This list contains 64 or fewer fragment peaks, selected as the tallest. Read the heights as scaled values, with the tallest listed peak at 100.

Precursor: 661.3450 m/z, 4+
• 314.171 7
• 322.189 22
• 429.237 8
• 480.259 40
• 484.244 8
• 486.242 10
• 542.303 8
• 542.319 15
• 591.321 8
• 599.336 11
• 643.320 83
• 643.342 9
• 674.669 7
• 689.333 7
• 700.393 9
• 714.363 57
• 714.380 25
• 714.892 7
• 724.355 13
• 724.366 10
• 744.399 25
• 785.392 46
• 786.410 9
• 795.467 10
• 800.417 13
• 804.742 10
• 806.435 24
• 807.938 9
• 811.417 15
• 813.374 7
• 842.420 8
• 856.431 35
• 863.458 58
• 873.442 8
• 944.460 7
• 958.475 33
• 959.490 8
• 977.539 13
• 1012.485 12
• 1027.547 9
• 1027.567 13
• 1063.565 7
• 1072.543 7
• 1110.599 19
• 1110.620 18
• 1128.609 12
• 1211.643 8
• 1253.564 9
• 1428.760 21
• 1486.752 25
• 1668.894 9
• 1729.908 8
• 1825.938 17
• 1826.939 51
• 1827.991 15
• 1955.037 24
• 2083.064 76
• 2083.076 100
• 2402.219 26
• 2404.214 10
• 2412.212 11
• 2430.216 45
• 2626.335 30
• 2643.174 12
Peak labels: 806.435 is y7, 863.458 is y8, 1063.565 is y10, 1486.752 is y13, 800.417 is y14++, 2083.064 is y18, 2430.216 is y21, 786.410 is b7, 480.259 is y9-NH3++, 856.431 is y15-NH3++, 2412.212 is y21-H2O, 542.303 is b5-H2O, 643.342 is b11-H2O++, 314.171 is int. IEA, 484.244 is int. PEKE
Match: VIEAFPEKELFEFSIGGMRPFAK 90%
Modified residues: none; Molecular formula: C125H188N28O33S; Calculated mass: 2641.3614 Da; Share of listed intensity explained: 29%; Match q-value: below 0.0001; Precursor neutral mass: 2641.351 Da; Residues the ladder does not order: V1-I2, E3-F5, P6-E7, K8-E9, F11-F13, S14-I15, G17-K23
Likely interfering peptide: SEVIIKEDLTAAAYAAYR (3+), giving 429.237 is b4, 542.319 is b5, 643.320 is y5, 785.392 is y7, 1027.567 is b9, 1128.609 is b10, 1668.894 is y15

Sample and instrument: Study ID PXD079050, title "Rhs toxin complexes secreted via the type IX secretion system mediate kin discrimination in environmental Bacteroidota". The sample under study is from Chryseobacterium nematophagum. Conditions of this sample: material: culture supernatant (secreted proteins); time: overnight culture; extract: TCA precipitation. Protein cleavage by trypsin. Source instrument: timsTOF HT.